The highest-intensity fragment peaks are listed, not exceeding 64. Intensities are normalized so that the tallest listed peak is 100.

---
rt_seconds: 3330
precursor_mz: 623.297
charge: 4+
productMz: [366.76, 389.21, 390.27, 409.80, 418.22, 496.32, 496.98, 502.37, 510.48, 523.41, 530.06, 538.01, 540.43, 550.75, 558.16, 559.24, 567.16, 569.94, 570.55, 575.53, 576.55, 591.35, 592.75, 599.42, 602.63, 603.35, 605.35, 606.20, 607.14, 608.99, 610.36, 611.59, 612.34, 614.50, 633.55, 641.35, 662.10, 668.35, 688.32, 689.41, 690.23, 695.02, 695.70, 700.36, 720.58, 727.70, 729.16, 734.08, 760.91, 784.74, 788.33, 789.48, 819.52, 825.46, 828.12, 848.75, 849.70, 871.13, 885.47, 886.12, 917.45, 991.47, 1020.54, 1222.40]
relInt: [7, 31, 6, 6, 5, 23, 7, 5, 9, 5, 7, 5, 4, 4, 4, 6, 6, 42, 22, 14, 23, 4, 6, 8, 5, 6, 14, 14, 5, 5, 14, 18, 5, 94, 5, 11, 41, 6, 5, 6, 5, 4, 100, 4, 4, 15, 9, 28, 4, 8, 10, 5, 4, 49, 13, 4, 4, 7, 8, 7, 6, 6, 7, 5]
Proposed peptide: QYDWKDSNMALFGSDTEKQVK
ID confidence: almost certain, 99%
Alternatives: n/a
Molecular formula: C109H164N28O37S; Calculated monoisotopic mass: 2489.1533 Da; Intensity explained: 41%; Cleavages seen: 11 of 20; Protein match: Actin-modulator (A0A8W8M5G4); Protein positions: 9-29; Observed mass: 2489.159 Da; Order taken from the database: W4-K5, A10-L11, G13-E17, K18-K21
Marked peaks:
389.21,b3-H2O
390.27,b3-H2O isotope
496.32,y9++
502.37,y4
569.94,y10++
662.10,y12++
695.70,y18+++
727.70,y13++
734.08,y19+++
784.74,y14++
788.33,y20+++
828.12,y15++
885.47,y16++
917.45,y8-NH3
991.47,y9

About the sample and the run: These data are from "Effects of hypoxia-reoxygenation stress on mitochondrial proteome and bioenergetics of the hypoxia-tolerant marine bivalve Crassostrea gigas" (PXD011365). The sample was sourced from Magallana gigas. Experimental condition: material: gill mitochondria. Digest: trypsin. The peptide ions were fragmented by CID. Fragment masses are of low resolution, good to about 0.5 m/z.